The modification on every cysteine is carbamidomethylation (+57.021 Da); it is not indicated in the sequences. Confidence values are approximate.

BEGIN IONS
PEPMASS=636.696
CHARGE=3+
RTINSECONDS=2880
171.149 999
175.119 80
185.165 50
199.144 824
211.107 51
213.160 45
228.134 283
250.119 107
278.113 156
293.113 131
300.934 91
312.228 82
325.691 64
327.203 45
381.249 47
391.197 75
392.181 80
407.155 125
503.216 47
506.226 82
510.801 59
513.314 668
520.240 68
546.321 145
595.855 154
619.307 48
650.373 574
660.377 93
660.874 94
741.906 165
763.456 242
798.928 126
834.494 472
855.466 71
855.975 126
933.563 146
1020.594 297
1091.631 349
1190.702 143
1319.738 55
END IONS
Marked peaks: a2 (171.149) | b2 (199.144) | y4 (513.314) | y5 (650.373) | y7 (834.494) | y10 (1091.631) | y9 (1020.594) | internal LN (228.134) | y6 (763.456) | y13++ (741.906) | internal NY (278.113) | y11++ (595.855) | y8 (933.563) | y10++ (546.321) | y11 (1190.702) | internal YE (293.113) | y14++ (798.928) | y15++ iso1 (855.975) | internal NYE (407.155) | internal NY-CO (250.119) | y12++ iso1 (660.874) | y12++ (660.377) | internal NYEV (506.226) | b3 (312.228) | internal YEV (392.181) | y1 (175.119) | internal LNY (391.197) | y15++ (855.466) | internal LNYE (520.240) | y5++ (325.691) | y9++ (510.801) | y12 (1319.738) | internal VL-CO (185.165) | internal VLN (327.203) | internal VL (213.160)
Suggested sequence: VVLNYEVASVAIHPLQR
Assignment confidence: very high
Theoretical neutral mass: 1907.0629 Da; Intensity explained: 96%; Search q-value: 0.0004; Measured neutral mass: 1907.066 Da

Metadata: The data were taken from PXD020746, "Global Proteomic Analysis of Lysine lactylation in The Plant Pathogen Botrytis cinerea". Proteome-wide survey of lysine lactylation in the necrotrophic plant pathogen Botrytis cinerea. Mycelial proteins from a pooled set of cultures were digested, lactylated peptides were enriched with a pan anti-lactyllysine antibody and identified by LC-MS/MS; there is no comparison between conditions. Mycelia grown in YEPD, lysed in urea buffer, TCA/acetone precipitated, trypsin digested, high-pH reverse-phase fractionated, anti-lactyllysine immunoaffinity enriched; nanoLC C18 reversed-phase, Q Exactive Orbitrap data-dependent MS/MS. Recorded for this sample: organism: Botrytis cinerea; strain: B05.10; material: mycelium; genotype: wild type; medium: YEPD; extract: anti-lactyllysine enriched tryptic peptides. The digest was prepared with trypsin. Precursors were fragmented using HCD; instrument: Q Exactive HF.